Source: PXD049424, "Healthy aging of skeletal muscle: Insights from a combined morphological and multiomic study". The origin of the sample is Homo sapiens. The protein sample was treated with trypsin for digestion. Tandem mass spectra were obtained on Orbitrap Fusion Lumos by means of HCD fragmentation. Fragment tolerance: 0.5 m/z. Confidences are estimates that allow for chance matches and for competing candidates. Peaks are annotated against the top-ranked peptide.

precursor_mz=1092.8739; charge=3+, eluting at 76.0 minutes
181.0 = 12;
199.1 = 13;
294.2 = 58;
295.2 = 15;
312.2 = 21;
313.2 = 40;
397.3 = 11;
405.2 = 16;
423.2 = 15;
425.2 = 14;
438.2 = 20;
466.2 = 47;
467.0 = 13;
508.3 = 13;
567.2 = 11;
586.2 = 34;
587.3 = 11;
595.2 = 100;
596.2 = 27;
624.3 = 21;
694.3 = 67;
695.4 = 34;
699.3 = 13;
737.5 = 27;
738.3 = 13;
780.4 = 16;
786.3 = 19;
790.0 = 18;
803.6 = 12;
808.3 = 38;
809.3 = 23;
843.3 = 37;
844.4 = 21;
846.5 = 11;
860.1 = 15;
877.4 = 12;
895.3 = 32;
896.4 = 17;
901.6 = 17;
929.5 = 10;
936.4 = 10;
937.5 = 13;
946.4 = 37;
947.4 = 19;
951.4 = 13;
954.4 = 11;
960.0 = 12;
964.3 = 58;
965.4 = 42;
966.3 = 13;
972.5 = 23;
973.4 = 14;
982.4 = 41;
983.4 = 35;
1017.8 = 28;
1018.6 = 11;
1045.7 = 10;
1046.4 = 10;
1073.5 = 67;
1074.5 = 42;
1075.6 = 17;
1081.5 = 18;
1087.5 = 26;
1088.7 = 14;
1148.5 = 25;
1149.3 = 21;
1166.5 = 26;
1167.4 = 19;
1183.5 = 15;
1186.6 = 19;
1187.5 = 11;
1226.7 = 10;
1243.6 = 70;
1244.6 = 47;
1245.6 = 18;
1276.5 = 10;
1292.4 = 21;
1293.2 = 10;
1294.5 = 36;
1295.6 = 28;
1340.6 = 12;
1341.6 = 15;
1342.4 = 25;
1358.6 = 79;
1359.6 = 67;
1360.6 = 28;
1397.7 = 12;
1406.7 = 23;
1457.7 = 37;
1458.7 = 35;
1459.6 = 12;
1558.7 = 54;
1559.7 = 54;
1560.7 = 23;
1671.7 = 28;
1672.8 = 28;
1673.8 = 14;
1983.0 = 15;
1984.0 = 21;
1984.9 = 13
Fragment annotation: 294.2 (y2) | 405.2 (y3-H2O) | 423.2 (y3) | 438.2 (a3) | 466.2 (b3) | 467.0 (b3 isotope) | 567.2 (a4) | 586.2 (y4) | 587.3 (y4 isotope) | 595.2 (b4) | 596.2 (b4 isotope) | 694.3 (b5) | 695.4 (b5 isotope) | 699.3 (y5) | 786.3 (y6) | 803.6 (b14 2+) | 808.3 (b6) | 809.3 (b6 isotope) | 843.3 (y7) | 844.4 (y7 isotope) | 860.1 (b15 2+) | 877.4 (b7-H2O) | 895.3 (b7) | 896.4 (b7 isotope) | 901.6 (b16-H2O 2+) | 954.4 (y8-H2O or a8) | 960.0 (b17 2+) | 964.3 (b8-H2O) | 965.4 (b8-H2O isotope) | 972.5 (y8) | 973.4 (y8 isotope) | 982.4 (b8) | 1017.8 (b18 2+) | 1046.4 (b19 2+) | 1073.5 (y9) | 1074.5 (y9 isotope) | 1148.5 (b10-H2O or y21 2+) | 1166.5 (b10) | 1167.4 (b10 isotope) | 1186.6 (y10) | 1187.5 (y10 isotope) | 1243.6 (y11) | 1244.6 (y11 isotope) | 1276.5 (b11-H2O) | 1292.4 (y24 2+) | 1294.5 (b11) | 1295.6 (b11 isotope) | 1340.6 (y12-H2O) | 1341.6 (y12-NH3 or y25 2+) | 1358.6 (y12) | 1359.6 (y12 isotope) | 1406.7 (y26 2+) | 1457.7 (y13) | 1458.7 (y13 isotope) | 1558.7 (y14) | 1559.7 (y14 isotope) | 1671.7 (y15) | 1672.8 (y15 isotope) | 1983.0 (y18) | 1984.0 (y18 isotope)
Top hit: [Formyl]-NWHEVNSSPSKPTILTVDGLTEGSLYEFK
Estimated confidence: 0.70
Close rivals: other 0.30
Observed mass: 3275.600 Da